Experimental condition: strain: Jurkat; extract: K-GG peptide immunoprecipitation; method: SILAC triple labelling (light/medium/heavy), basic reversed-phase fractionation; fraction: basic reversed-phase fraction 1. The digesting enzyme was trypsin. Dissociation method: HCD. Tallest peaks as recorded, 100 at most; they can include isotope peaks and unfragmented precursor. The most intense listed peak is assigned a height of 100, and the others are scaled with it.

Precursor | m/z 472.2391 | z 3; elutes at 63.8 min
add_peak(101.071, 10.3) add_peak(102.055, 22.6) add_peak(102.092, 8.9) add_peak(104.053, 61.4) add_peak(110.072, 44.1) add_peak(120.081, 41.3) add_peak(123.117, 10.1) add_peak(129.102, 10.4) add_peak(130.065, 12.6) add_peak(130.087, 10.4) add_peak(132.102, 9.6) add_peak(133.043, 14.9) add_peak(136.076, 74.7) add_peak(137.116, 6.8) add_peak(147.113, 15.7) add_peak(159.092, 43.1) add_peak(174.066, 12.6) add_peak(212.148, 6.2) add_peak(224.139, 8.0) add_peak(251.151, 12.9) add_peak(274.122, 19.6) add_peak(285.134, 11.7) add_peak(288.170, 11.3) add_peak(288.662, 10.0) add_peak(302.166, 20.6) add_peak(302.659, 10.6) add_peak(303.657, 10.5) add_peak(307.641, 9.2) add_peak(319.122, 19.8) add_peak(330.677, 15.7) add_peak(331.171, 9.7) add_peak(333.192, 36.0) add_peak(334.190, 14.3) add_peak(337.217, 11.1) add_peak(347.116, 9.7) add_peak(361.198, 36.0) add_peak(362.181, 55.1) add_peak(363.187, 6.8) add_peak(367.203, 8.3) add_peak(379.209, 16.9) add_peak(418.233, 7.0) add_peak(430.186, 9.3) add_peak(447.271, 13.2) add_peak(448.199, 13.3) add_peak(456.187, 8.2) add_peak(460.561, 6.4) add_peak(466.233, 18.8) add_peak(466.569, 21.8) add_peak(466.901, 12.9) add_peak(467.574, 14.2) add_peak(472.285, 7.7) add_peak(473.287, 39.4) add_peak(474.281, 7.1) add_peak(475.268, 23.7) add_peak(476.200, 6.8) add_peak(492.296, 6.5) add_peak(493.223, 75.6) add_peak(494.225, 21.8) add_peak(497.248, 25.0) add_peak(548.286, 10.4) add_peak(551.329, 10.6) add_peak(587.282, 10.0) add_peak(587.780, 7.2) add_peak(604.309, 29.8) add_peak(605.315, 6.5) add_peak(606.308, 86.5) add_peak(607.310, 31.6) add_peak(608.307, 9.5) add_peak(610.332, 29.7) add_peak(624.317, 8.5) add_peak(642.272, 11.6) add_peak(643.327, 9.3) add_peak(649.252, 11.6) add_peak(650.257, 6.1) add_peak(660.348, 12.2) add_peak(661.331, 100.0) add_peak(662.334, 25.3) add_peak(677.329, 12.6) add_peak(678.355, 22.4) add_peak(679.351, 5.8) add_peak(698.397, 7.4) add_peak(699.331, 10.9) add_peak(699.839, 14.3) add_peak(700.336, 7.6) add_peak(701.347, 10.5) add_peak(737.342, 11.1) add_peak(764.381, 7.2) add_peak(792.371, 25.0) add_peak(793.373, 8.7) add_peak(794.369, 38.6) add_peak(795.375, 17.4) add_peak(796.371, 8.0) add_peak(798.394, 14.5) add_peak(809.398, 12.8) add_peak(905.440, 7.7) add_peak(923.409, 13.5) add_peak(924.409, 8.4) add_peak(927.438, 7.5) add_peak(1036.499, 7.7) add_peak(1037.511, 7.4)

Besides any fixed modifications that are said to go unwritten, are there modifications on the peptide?
Yes. Present: carbamidomethylation on C9.

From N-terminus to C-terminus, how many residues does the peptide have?
It has 11 residues.

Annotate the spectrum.
661.331	b6-NH3
606.308	y4
493.223	y3
104.053	immonium M
362.181	b3-NH3
110.072	immonium H
159.092	immonium W
794.369	y6
333.192	y2
361.198	b3-H2O
607.310	y4+i
604.309	b5-NH3
662.334	b6-NH3+i
792.371	b7-NH3
475.268	b4-NH3
102.055	immonium E
678.355	b6
494.225	y3+i
466.569	prec-H2O³⁺+i
302.166	b5-H2O²⁺
319.122	int(C[+57.0215]W-CO)
274.122	int(LC[+57.0215])
466.233	prec-H2O³⁺
795.375	y6+i
379.209	b3
147.113	y1
330.677	b6-H2O²⁺
133.043	immonium C(cam)
923.409	y7
251.151	int(LH)
466.901	prec-H2O³⁺+2i
809.398	b7
660.348	b6-H2O
737.342	y5
302.659	b5-NH3²⁺
303.657	y4²⁺
130.087	y1-NH3
129.102	y1-H2O
101.071	a1
587.282	y9²⁺
331.171	b6-NH3²⁺
347.116	int(C[+57.0215]W)
793.373	b7-NH3+i
924.409	y7+i
796.371	y6+2i
224.139	b2-H2O
1036.499	y8
1037.511	y8+i
587.780	y9²⁺+i
474.281	b4-H2O
476.200	y3-NH3
363.187	b3-NH3+i
605.315	b5-NH3+i
492.296	b4

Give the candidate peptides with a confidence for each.
- QLHLEGMLC[+57.0215]WK: 99%

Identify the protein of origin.
Rho guanine nucleotide exchange factor 18 (ARHGEF18, Q6ZSZ5), residues 684 to 694.

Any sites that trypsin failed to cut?
None.

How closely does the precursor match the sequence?
The expected m/z is 472.2372, making the error +4.1 ppm.

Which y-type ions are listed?
y1, y2, y3, y4, y5, y6, y7, y8 and y9.